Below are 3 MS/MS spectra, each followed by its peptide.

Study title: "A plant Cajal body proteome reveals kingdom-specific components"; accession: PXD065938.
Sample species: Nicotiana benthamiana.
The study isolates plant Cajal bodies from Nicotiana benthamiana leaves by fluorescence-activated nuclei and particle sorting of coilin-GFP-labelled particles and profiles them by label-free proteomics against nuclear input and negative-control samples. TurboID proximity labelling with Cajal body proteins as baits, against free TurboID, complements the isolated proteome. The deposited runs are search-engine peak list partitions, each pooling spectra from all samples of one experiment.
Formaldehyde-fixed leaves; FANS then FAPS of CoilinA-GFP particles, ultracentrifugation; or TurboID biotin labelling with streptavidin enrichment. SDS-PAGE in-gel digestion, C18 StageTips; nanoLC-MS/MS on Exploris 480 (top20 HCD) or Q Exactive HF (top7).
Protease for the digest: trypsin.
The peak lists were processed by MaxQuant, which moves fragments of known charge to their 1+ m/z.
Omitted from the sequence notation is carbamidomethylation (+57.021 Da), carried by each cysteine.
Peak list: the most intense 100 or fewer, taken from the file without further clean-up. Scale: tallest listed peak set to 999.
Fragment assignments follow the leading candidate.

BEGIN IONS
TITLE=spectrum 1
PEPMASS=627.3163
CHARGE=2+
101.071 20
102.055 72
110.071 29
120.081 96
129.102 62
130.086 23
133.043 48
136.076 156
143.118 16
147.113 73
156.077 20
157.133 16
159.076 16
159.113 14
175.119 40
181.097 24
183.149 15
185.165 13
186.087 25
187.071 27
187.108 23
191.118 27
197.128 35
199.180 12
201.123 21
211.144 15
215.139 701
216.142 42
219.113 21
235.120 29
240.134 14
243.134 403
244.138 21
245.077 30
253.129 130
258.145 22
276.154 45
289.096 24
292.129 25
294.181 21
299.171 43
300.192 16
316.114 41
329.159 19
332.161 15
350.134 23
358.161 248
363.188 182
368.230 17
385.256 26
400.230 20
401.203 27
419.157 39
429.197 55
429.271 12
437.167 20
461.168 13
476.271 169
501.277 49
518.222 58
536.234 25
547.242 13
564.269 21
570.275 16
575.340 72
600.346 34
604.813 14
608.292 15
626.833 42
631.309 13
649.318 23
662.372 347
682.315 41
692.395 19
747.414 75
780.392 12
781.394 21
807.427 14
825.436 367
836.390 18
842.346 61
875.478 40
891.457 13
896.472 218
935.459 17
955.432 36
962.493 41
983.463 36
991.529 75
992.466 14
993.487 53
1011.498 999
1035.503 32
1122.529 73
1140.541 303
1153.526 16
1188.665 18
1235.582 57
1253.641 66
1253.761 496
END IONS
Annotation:
m/z 147.11: y1 +K
m/z 276.15: y2 +E
m/z 363.19: y3 +S
m/z 476.27: y4 +L
m/z 575.34: y5 +V
m/z 662.37: y6 +S
m/z 825.44: y7 +Y
m/z 896.47: y8 +A
m/z 1011.50: y9 +D
m/z 1140.54: y10 +E
m/z 243.13: b2 +LE
m/z 358.16: b3 +D
m/z 429.20: b4 +A
m/z 129.10: y1-H2O
m/z 130.09: y1-NH3
m/z 258.15: y2-H2O
m/z 807.43: y7-H2O
m/z 993.49: y9-H2O
m/z 1122.53: y10-H2O
m/z 215.14: a2
m/z 401.20: a4
m/z 159.08: int. DA-CO
m/z 159.11: int. SV-CO
m/z 187.07: int. DA
m/z 187.11: int. SV
m/z 201.12: int. LS
m/z 245.08: int. ED
m/z 300.19: int. SVL
m/z 316.11: int. EDA
m/z 350.13: int. DAY
m/z 437.17: int. DAYS
m/z 102.06: immonium E
m/z 136.08: immonium Y
m/z 216.14: a2 M+1
m/z 244.14: b2 M+1
Hits:
- LEDAYSVLSEK, 99%

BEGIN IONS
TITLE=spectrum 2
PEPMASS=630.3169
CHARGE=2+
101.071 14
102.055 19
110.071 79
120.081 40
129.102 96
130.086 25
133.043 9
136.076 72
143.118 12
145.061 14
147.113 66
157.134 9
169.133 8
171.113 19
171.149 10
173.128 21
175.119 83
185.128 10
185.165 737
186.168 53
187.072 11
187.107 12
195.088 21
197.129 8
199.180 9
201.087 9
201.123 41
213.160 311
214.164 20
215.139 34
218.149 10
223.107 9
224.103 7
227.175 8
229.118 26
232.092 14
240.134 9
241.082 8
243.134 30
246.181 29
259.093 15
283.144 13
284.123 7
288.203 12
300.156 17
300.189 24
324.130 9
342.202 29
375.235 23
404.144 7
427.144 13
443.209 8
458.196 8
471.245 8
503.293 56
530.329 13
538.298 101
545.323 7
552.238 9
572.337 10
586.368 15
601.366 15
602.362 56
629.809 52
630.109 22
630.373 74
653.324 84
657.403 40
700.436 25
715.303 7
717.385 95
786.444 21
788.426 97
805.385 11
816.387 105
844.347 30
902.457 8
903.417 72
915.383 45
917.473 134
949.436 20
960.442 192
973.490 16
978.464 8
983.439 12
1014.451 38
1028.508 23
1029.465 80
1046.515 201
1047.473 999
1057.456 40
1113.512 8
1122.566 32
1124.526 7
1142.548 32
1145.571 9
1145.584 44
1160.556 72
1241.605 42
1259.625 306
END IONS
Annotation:
m/z 147.11: y1 +K
m/z 246.18: y2 +V
m/z 545.32: y5 +EAV
m/z 1122.57: y10
m/z 195.09: b2 +HG
m/z 324.13: b3 +E
m/z 552.24: b5 +ID
m/z 715.30: b6 +Y
m/z 844.35: b7 +E
m/z 915.38: b8 +A
m/z 458.20: b8^2+
m/z 1014.45: b9 +V
m/z 1113.51: b10 +V
m/z 129.10: y1-H2O
m/z 130.09: y1-NH3
m/z 1259.63: precursor
m/z 102.06: immonium E
m/z 110.07: immonium H
m/z 136.08: immonium Y
Hits:
- HGEIDYEAVVK, 90%
Likely co-fragmented peptide: VLSGSYDYTVR, charge 2, m/z 630.32; its peaks: y1 175.12, b2 213.16, b3 300.19, y3 375.24, y4 538.30, y5 653.32, y6 816.39, y7 903.42, y8 960.44, y9 1047.47, y10 1160.56

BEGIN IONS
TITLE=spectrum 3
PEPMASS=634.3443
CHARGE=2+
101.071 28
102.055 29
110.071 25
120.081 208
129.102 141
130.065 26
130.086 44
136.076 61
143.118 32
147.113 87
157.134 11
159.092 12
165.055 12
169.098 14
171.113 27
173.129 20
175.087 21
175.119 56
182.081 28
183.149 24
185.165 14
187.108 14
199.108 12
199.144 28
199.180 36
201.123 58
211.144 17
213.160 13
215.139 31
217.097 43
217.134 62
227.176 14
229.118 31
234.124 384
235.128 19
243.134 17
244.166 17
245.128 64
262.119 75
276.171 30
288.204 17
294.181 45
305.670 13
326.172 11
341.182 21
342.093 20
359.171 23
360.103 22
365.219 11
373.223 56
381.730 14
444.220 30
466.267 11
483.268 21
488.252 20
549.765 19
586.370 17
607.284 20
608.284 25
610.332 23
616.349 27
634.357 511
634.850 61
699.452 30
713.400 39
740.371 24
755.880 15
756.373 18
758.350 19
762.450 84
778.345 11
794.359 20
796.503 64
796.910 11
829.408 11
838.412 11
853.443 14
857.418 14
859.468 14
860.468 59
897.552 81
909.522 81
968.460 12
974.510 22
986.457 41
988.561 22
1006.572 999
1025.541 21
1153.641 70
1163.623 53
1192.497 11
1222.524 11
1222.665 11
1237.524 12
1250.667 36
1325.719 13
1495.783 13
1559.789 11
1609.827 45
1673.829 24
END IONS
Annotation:
m/z 147.11: y1 +K
m/z 294.18: y2 +F
m/z 365.22: y3 +A
m/z 466.27: y4 +T
m/z 762.45: y7 +KPA
m/z 381.73: y7^2+
m/z 909.52: y8 +F
m/z 1006.57: y9 +P
m/z 1153.64: y10 +F
m/z 262.12: b2 +NF
m/z 359.17: b3 +P
m/z 974.51: b9
m/z 129.10: y1-H2O
m/z 130.09: y1-NH3
m/z 276.17: y2-H2O
m/z 616.35: y6-H2O
m/z 988.56: y9-H2O
m/z 234.12: a2
m/z 169.10: int. PA
m/z 217.13: int. FP-CO
m/z 245.13: int. FP
m/z 341.18: int. PATA
m/z 373.22: int. PFK
m/z 488.25: int. PATAF
m/z 120.08: immonium F
m/z 235.13: a2 M+1
Hits:
- NFPFKPATAFK, 99%